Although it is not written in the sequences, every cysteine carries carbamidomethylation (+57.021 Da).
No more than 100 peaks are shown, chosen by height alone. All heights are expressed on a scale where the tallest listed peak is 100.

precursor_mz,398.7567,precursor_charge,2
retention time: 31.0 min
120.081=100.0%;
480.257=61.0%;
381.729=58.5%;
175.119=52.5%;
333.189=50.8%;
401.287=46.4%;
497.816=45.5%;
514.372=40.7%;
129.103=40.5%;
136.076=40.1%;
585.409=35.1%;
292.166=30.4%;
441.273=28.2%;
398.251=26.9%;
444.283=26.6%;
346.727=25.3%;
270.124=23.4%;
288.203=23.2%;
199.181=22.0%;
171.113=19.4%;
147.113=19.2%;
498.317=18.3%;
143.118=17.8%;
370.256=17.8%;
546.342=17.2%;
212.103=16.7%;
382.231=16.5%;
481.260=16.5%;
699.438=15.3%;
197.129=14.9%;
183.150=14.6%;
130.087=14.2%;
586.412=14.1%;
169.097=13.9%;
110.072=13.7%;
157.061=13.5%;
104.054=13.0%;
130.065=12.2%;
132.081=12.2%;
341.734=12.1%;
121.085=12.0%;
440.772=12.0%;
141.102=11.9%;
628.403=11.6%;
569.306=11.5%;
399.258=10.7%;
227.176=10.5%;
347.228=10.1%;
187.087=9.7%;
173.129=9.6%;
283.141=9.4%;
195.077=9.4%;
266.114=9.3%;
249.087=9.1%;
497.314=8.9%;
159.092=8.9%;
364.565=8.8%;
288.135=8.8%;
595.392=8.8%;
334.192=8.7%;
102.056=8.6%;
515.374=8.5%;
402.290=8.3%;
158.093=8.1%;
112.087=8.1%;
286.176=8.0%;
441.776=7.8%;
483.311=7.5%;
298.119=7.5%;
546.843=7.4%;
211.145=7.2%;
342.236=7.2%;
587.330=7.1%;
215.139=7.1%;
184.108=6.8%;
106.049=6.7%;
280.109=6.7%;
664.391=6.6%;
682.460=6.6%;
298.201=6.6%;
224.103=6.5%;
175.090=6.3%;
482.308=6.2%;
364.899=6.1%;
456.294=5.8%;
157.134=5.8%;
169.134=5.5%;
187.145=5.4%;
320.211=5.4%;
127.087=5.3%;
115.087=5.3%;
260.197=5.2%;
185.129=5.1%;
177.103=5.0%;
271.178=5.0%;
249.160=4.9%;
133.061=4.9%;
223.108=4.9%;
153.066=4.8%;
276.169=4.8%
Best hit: NPAILLR (99%)
PTMs: none | Calculated monoisotopic mass: 795.4967 Da | Cleavages seen: 6 of 6 | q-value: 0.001 | Protein: Beta-galactosidase (LOC116296428, A0A6P8HY59) | Position in protein: 138-144 | Stretches of unproven order: none
Fragment assignments:
immonium R-NH3	112.087
y1-NH3	158.093
y1	175.119
a2	184.108
b2-NH3	195.077
b2	212.103
b3-NH3	266.114
y2-NH3	271.178
b3	283.141
y2	288.203
y6²⁺	341.734
y6²⁺+i	342.236
y3	401.287
y3+i	402.290
y4	514.372
y4+i	515.374
y5	585.409
y5+i	586.412
y6	682.460

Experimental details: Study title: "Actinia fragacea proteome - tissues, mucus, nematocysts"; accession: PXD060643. organism=Actinia fragacea. Recorded for this sample: extract: SDT buffer protein extract, trypsin digest. The peptides result from digestion with trypsin. Recorded with HCD fragmentation (instrument: Q Exactive HF).